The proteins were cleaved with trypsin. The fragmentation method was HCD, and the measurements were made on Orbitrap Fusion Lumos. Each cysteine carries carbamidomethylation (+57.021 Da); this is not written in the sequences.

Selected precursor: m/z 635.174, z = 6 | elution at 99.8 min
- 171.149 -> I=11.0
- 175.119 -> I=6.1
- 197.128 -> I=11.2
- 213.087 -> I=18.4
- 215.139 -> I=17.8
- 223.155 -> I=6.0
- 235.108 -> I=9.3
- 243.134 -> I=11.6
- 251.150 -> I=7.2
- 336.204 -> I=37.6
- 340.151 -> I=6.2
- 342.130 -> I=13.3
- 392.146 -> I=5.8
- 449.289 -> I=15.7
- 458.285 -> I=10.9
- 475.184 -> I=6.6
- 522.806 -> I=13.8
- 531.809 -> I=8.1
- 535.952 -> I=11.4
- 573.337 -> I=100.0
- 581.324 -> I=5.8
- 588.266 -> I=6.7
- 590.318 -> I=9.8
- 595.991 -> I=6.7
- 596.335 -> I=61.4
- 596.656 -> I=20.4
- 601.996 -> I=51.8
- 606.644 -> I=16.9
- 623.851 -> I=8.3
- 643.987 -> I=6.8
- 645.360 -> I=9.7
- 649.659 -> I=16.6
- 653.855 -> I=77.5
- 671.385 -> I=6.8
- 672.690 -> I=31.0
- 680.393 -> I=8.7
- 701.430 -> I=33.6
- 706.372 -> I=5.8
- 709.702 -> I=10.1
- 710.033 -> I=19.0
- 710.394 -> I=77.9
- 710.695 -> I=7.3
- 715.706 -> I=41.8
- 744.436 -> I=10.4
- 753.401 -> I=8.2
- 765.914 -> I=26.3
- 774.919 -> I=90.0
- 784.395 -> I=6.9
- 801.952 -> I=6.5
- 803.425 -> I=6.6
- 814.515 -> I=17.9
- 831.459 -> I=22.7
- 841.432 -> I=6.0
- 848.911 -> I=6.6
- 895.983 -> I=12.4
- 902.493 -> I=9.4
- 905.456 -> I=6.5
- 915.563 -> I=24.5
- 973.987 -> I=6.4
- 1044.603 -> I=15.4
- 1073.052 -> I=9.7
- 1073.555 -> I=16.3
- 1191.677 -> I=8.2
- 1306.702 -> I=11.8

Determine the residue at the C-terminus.
Residue: arginine (R).

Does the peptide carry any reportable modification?
Yes. Mods: deamidation on N14.

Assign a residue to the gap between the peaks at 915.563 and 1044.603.
The distance between the peaks is 129.040, which fits the residue mass of glutamate (E), 129.043.

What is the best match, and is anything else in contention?
#1 VVHIIQSREPSLKN(+0.98)SNPDEIEIDFETLKPSTLR (prob. 0.90)
#2 VVHIIQSREPSLKNSN(+0.98)PDEIEIDFETLKPSTLR (prob. 0.05)
The site of the modification is ambiguous.

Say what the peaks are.
175.12: y1; 573.34: y5; 701.43: y6; 814.52: y7; 915.56: y8; 458.29: y8++; 1044.60: y9; 522.81: y9++; 1191.68: y10; 596.34: y10++; 1306.70: y11; 653.86: y11++; 710.39: y12++; 774.92: y13++; 831.46: y14++; 895.98: y15++; 336.20: b3; 449.29: b4; 531.81: b9++; 623.85: b11++; 680.39: b12++; 744.44: b13++; 801.95: b14++; 902.49: b16++; 602.00: b16+++; 672.69: b18+++; 1073.05: b19++; 715.71: b19+++; 753.40: b20+++; 765.91: y13-H2O++; 671.39: b12-H2O++; 171.15: a2; 197.13: int TL-H2O; 213.09: int PD; 215.14: int TL; 223.16: int HI-CO; 243.13: int EI; 251.15: int HI; 342.13: int PDE; 392.15: int DFE; 1073.56: b19++ isotope